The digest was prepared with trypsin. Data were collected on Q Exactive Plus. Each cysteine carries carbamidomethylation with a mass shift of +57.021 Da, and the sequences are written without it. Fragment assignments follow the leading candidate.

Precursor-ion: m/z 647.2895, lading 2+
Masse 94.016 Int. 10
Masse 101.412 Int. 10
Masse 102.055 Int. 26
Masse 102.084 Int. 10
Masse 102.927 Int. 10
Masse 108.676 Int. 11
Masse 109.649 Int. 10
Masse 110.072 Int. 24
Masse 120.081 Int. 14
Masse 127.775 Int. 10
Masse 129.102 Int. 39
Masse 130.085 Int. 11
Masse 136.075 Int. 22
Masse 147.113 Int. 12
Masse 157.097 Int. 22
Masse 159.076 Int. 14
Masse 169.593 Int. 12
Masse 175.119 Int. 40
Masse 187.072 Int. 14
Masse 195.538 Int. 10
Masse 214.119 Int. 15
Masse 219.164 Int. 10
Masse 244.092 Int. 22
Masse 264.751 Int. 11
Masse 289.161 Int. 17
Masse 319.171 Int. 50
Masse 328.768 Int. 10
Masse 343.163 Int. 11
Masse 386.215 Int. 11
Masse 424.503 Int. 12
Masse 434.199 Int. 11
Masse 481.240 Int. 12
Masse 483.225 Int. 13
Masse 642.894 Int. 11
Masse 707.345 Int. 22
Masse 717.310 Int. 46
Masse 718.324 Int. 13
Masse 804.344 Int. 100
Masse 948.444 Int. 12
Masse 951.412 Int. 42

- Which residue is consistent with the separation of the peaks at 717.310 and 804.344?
  The gap is 87.034, which matches serine (S), residue mass 87.032.

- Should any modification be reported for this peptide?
  No modifications to list.

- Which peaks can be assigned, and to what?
  175.119 (y1+ +R), 319.171 (y3+ +GS), 434.199 (y4+ +D), 717.310 (y7+ +APD), 804.344 (y8+ +S), 951.412 (y9+ +F), 157.097 (b2+ +VG), 214.119 (b3+ +G), 343.163 (b4+ +E), 129.102 (a2+), 159.076 (internal-SA), 187.072 (internal-GE), 244.092 (internal-GGE), 102.055 (E immonium), 120.081 (F immonium)

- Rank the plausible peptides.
  VGGEFSAPDDGSR (very high, 99%)

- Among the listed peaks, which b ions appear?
  b2, b3 and b4.

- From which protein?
  FHA domain-containing protein (TGGT1_287980, S7VY20), residues 1053 to 1065.

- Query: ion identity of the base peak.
  m/z 804.344 is due to y8+, that is, the last 8 residues (SAPDDGSR), charge 1+.

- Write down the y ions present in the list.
  y1, y3, y4, y7, y8 and y9.